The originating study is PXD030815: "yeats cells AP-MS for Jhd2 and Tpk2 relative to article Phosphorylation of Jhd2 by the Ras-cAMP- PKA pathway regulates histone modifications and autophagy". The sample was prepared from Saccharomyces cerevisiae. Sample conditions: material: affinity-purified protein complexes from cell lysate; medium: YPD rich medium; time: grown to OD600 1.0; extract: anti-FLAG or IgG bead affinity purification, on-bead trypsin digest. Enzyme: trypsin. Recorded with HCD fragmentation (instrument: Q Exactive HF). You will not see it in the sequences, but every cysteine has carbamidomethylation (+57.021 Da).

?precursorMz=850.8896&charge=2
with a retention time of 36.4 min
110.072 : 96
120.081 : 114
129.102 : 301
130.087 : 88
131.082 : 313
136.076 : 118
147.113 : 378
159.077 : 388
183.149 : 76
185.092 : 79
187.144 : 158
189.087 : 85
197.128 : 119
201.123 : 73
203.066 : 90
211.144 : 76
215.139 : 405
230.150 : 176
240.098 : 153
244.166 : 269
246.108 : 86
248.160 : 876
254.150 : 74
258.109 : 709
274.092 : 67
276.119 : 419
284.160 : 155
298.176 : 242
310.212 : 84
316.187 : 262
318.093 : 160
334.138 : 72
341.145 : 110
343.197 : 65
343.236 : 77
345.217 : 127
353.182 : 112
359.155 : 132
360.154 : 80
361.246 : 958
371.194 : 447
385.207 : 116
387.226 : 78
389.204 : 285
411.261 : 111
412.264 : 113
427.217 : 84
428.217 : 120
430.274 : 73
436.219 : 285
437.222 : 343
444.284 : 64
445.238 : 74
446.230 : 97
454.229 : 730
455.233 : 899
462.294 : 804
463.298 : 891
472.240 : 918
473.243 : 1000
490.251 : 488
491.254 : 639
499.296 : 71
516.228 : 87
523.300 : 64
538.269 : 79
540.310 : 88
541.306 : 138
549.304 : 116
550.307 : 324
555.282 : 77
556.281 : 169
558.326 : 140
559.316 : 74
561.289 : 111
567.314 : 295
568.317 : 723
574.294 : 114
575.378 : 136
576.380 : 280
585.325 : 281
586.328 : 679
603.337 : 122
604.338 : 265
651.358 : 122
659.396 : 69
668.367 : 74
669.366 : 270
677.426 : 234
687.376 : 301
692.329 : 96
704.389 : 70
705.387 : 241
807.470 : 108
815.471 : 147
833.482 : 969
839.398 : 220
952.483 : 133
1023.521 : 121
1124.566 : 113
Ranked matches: {"SASDDTTAIFMTDTPK": 0.90}
PTMs: none
Intensity explained: 12%
Bond coverage: 11 of 15
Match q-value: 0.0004
Species: Saccharomyces cerevisiae
Measured neutral mass: 1699.765 Da
Annotation:
120.081 → immonium F
129.102 → y1-H2O
130.087 → y1-NH3
131.082 → a2
147.113 → y1
159.077 → b2
244.166 → y2
246.108 → b3
345.217 → y3
561.289 → y5
692.329 → y6
839.398 → y7
952.483 → y8
1023.521 → y9
1124.566 → y10